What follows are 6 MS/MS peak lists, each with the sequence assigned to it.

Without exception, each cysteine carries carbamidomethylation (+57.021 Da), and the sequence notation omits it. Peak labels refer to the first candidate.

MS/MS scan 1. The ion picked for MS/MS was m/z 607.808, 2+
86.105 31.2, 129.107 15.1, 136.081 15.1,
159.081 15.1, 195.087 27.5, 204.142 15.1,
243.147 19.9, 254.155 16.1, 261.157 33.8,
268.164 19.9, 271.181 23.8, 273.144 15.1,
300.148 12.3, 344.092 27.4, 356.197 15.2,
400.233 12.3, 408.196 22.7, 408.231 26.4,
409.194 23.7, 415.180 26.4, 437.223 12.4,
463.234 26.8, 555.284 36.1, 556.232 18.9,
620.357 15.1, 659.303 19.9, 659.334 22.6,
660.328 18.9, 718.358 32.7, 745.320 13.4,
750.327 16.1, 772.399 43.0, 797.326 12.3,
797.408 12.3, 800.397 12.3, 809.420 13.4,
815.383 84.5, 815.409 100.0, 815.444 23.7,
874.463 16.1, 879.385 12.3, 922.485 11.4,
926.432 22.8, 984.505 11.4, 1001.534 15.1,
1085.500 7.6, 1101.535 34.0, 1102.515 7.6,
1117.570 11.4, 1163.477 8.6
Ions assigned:
  261.157 y2
  408.231 y3
  555.284 y4
  718.358 y5
  815.409 y6
  1101.535 y9
  660.328 b6
  243.147 y2-18
  926.432 y7-17
  254.155 b3-18
Peptide: LGTQPYFFNK (confidence 99%)
Cleavages seen: 6 of 9
From protein: Metaxin-2 (MTX2, O75431)
Organism: Homo sapiens

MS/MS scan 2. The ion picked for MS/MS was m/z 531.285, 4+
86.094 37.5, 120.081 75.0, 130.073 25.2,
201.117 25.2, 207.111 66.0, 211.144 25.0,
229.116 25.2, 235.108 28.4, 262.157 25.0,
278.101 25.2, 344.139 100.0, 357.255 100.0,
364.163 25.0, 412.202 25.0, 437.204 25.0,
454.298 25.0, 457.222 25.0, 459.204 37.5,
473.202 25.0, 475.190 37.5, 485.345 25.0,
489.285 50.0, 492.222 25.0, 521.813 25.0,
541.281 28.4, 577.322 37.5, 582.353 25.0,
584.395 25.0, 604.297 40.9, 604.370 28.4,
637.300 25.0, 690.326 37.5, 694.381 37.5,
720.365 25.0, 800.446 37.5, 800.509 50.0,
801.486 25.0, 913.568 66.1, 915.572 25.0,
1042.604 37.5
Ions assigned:
  357.255 y3
  485.345 y4
  913.568 y8
  1042.604 y9
  521.813 y9^2+
  229.116 b2
  344.139 b3
  457.222 b4
  604.297 b5
  694.381 y12-18^2+
  207.111 internal SF-28
  211.144 internal PL
  235.108 internal SF
  459.204 internal EITD
  86.094 imm(L/I)
  120.081 imm(F)
Peptide: LDDLFLESFEITDVKPLK (confidence 90%)
Cleavages seen: 8 of 17
From protein: RNA-binding protein PNO1 (PNO1, Q9NRX1)
Organism: Homo sapiens

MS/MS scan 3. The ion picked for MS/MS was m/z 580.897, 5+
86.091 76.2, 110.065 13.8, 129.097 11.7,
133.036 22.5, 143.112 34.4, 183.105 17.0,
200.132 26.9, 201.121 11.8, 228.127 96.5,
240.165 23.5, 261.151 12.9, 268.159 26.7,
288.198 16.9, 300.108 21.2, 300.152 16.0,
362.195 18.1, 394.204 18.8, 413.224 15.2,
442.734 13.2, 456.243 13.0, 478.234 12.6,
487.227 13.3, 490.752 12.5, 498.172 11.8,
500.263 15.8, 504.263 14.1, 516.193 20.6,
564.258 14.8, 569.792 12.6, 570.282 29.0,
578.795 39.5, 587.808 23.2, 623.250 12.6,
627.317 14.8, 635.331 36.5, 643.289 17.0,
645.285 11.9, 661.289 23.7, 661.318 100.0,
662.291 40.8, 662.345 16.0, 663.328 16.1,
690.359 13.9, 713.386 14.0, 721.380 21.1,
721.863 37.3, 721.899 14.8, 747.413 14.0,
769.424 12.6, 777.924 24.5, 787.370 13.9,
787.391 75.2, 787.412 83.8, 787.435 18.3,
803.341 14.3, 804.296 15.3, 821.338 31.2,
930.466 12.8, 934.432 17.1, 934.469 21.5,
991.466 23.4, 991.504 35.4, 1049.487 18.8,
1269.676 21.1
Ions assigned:
  261.151 y2
  564.258 y5
  661.318 y6
  821.338 y7
  934.432 y8
  587.808 b12^2+
  721.380 b15^2+
  777.924 b16^2+
  747.413 b22^3+
  803.341 y7-18
  721.863 y13-17^2+
  934.469 y18-17^2+
  456.243 b9-18^2+
  500.263 b10-17^2+
  578.795 b12-18^2+
  1269.676 b13-18
  635.331 b13-18^2+
  769.424 b16-17^2+
Peptide: QVASHVGLHSASIPGILALDLCPSDTNK (confidence 90%)
Cleavages seen: 8 of 27
From protein: Pre-mRNA-processing factor 19 (PRPF19, Q9UMS4)
Organism: Homo sapiens

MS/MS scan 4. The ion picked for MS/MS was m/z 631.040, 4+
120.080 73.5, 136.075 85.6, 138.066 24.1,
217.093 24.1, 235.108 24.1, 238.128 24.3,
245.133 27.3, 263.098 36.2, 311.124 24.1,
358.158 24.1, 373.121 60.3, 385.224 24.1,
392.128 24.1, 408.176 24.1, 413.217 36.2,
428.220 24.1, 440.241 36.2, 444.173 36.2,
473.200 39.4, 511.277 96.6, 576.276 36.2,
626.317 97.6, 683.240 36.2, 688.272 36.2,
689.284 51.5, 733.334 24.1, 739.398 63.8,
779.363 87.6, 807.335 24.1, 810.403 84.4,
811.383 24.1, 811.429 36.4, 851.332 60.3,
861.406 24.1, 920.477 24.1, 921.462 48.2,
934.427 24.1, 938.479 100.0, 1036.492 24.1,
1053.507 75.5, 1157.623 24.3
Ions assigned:
  440.241 y3
  511.277 y4
  739.398 y6
  938.479 y8
  1053.507 y9
  779.363 y13^2+
  373.121 b3
  688.272 b6
  851.332 b7
  920.477 y8-18
  921.462 y8-17
  1036.492 y9-17
  358.158 internal DEI
  413.217 internal PAPF
  120.080 imm(F)
  136.075 imm(Y)
Peptide: CDPAPFYLFDEIDQALDAQHR (confidence 90%)
Cleavages seen: 9 of 20
From protein: Structural maintenance of chromosomes protein 3 (SMC3, Q9UQE7)
Organism: Homo sapiens

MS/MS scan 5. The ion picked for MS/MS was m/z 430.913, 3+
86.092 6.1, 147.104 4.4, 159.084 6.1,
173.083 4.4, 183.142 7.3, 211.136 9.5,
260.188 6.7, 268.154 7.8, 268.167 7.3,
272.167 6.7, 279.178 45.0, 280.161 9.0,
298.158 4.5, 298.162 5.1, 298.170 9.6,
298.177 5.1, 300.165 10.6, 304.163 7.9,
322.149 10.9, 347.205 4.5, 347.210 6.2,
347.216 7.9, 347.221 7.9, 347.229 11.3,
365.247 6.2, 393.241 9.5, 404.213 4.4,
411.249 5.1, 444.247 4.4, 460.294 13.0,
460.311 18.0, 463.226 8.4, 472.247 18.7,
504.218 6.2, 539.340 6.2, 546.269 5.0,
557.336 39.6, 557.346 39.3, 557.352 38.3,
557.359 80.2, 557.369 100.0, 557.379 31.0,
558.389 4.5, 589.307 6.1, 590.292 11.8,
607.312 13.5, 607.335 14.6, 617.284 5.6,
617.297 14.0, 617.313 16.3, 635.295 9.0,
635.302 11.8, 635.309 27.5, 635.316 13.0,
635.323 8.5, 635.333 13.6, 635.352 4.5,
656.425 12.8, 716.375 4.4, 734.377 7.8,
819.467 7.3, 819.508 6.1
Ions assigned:
  347.229 y3
  460.311 y4
  557.369 y5
  656.425 y6
  819.508 y7
  472.247 b4
  635.316 b5
  734.377 b6
  268.167 b3-18
  617.313 b5-18
  716.375 b6-18
  298.177 internal PLS
  546.269 internal WYVP
Peptide: ATLWYVPLSLK (confidence 99%)
Cleavages seen: 5 of 10
From protein: Cytosolic acyl coenzyme A thioester hydrolase (ACOT7, O00154)
Organism: Homo sapiens

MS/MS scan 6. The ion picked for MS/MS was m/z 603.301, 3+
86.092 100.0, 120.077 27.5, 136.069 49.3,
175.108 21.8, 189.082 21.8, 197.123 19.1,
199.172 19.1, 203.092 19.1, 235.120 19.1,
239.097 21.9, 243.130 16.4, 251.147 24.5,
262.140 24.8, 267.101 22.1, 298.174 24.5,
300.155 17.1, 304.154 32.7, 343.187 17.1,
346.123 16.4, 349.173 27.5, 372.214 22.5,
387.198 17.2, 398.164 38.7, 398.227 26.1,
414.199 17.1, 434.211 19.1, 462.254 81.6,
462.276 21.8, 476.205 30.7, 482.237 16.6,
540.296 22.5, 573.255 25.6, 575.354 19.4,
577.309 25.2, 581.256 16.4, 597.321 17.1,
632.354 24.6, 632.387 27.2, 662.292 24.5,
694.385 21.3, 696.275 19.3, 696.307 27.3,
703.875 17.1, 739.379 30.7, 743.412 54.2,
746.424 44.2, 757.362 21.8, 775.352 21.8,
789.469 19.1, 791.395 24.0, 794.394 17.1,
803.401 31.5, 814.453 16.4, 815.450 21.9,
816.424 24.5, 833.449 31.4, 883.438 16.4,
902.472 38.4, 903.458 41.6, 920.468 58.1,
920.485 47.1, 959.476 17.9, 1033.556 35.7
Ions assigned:
  462.276 y4
  575.354 y5
  632.387 y6
  746.424 y7
  833.449 y8
  920.485 y9
  1033.556 y10
  803.401 y15^2+
  662.292 b6
  775.352 b7
  815.450 y8-18
  816.424 y8-17
  902.472 y9-18
  903.458 y9-17
  298.174 b3-18
  757.362 b7-18
  175.108 a2
  597.321 parent-18^3+
  300.155 internal LAD
Peptide: TTLADCLISSNGIISSR (confidence 99%)
Cleavages seen: 9 of 16
From protein: Elongation factor-like GTPase 1 (EFL1, Q7Z2Z2)
Organism: Homo sapiens

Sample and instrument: The sample derives from Homo sapiens. The proteins underwent trypsin digestion. Instrument: TripleTOF 5600.